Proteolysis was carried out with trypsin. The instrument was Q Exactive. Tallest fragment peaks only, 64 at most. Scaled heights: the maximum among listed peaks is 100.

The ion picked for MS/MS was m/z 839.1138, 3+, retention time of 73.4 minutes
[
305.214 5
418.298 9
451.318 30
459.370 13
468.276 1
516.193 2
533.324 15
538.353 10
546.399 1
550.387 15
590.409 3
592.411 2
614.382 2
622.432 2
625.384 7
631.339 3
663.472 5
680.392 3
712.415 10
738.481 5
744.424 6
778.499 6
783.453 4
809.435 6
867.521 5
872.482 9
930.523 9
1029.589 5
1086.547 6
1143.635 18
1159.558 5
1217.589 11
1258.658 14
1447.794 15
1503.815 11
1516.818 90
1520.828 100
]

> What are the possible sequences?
{"[TMTpro]-YYLQDGDLDVVFASSSK[TMTpro]": "firm, 99%"}

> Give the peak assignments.
y1 451.318; y2 538.353; y3 625.384; y4 712.415; y5 783.453; y6 930.523; y7 1029.589; b1 468.276; b2 631.339; b3 744.424; b4 872.482; b7 1159.558; cleaved tag 305.214